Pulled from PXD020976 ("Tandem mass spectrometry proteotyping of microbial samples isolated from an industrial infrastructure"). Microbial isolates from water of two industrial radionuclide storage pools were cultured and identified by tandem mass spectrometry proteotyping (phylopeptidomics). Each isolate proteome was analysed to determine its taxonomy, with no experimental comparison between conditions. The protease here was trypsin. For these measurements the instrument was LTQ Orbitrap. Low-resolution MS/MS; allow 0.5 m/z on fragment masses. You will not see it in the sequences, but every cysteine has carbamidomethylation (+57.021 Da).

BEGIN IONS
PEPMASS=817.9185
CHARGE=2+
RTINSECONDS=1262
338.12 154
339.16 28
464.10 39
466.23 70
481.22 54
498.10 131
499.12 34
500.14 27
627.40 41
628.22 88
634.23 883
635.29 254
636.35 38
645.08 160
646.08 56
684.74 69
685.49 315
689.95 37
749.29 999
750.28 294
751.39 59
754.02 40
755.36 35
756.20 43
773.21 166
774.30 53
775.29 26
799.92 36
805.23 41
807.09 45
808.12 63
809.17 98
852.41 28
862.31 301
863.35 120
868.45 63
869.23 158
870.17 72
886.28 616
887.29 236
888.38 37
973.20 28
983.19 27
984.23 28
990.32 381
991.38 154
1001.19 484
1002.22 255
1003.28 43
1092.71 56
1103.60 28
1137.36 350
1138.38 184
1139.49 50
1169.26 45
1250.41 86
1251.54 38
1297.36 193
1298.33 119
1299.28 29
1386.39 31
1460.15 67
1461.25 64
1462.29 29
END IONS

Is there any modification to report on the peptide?
No modifications to list.

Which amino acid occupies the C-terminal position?
R = arginine.

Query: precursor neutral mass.
Take the m/z, subtract 1.00728, multiply what remains by 2, and you get 1633.822 Da.

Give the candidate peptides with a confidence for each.
AGQQLFQIDPAQYR
Confidence: 0.99

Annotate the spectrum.
338.12 (y2), 466.23 (y3), 634.23 (y5), 749.29 (y6), 862.31 (y7), 990.32 (y8), 1137.36 (y9), 1250.41 (y10), 498.10 (b5), 645.08 (b6), 773.21 (b7), 886.28 (b8), 1001.19 (b9), 1169.26 (b11), 1297.36 (b12), 481.22 (b5-NH3), 628.22 (b6-NH3), 755.36 (b7-H2O), 756.20 (b7-NH3), 868.45 (b8-H2O), 869.23 (b8-NH3), 983.19 (b9-H2O), 984.23 (b9-NH3), 499.12 (b5+i), 635.29 (y5+i), 646.08 (b6+i), 750.28 (y6+i), 774.30 (b7+i), 863.35 (y7+i), 870.17 (b8-NH3+i), 887.29 (b8+i), 991.38 (y8+i), 1002.22 (b9+i), 1138.38 (y9+i), 1251.54 (y10+i), 1298.33 (b12+i)

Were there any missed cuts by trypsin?
No missed sites.

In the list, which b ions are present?
b5, b6, b7, b8, b9, b11 and b12.